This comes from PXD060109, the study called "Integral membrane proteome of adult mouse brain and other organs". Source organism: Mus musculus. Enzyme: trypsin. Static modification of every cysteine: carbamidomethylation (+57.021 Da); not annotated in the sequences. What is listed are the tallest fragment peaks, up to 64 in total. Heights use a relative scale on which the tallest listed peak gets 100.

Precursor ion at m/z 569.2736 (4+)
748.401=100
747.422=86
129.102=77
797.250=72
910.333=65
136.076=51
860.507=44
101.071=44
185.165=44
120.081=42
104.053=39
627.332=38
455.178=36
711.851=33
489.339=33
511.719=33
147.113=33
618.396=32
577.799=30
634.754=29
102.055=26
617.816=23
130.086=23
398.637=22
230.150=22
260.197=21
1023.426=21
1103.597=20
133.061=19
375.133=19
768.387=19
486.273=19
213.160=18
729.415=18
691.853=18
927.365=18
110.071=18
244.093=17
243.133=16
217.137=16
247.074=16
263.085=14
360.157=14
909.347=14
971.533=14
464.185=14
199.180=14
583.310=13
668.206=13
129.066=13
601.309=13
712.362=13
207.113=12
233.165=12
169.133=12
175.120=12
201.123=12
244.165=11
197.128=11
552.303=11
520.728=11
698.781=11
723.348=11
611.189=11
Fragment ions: y1 (147.11) | y2 (260.20) | y4 (489.34) | y6 (747.42) | y7 (860.51) | y9 (1103.60) | y9²⁺ (552.30) | y10²⁺ (617.82) | b8 (927.37) | b8²⁺ (464.19) | b9²⁺ (520.73) | y1-H2O (129.10) | y1-NH3 (130.09) | y6-H2O (729.42) | y8-NH3 (971.53) | y8-NH3²⁺ (486.27) | b5-NH3 (611.19) | b6-NH3 (668.21) | b7-NH3 (797.25) | b7-H2O²⁺ (398.64) | b8-H2O (909.35) | b8-NH3 (910.33) | b8-H2O²⁺ (455.18) | b9-NH3 (1023.43) | b9-H2O²⁺ (511.72) | b11-H2O²⁺ (634.75) | b12-H2O²⁺ (698.78) | a1 (101.07) | int(TK) (230.15) | int(EI) (243.13) | int(DQ) (244.09) | int(MD) (247.07) | int(IMD) (360.16) | int(MDQ) (375.13) | Imm-E (102.06) | Imm-M (104.05) | Imm-H (110.07)
First choice: QSDCHGEIIMDQLEETKLK
Confidence: highly likely
Modified residues: only the fixed ones; Molecular formula: C94H156N26O35S2; Share of listed intensity explained: 62%; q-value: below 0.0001; Order not shown by the fragments: Q1-I8, D11-Q12, T16-K17